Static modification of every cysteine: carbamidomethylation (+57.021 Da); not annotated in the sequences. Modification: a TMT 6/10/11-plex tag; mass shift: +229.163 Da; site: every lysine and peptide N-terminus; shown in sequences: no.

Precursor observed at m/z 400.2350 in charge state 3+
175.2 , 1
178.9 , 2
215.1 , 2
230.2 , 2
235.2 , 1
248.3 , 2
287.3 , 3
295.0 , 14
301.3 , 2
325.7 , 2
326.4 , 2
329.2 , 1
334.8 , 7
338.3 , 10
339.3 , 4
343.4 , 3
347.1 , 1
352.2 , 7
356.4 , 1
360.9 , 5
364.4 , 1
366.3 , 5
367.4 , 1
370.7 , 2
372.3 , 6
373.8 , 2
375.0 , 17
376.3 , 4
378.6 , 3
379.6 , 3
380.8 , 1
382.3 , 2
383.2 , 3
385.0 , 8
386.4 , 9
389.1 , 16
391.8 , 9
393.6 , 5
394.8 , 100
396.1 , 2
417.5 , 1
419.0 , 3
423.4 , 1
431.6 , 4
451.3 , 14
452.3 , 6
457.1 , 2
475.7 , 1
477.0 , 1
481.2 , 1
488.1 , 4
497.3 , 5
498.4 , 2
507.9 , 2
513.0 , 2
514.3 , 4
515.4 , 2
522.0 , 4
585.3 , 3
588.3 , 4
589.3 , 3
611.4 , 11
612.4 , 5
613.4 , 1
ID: GPLNHLYR [high, 99%]
PTMs: only the fixed ones
Calculated mass: 1197.6821 Da
Error: +0.9 ppm
Intensity explained: 24%
Protein: Protein zwilch homolog (ZWILCH, Q9H900)
Residues: 260-267
Taxon: Homo sapiens
Neutral mass: 1197.683 Da
Matched peaks:
287.3  b1
295.0  y4(2+)
338.3  y2
375.0  b5(2+)
451.3  y3
497.3  b3
498.4  b3 isotope
588.3  y4
611.4  b4
612.4  b4 isotope

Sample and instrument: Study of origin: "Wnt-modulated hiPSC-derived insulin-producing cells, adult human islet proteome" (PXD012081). Species sampled: Homo sapiens. Protein digestion was performed with trypsin. The peptide ions were fragmented by CID; the mass spectrometer was Orbitrap Fusion. Low-resolution MS/MS; allow 0.5 m/z on fragment masses.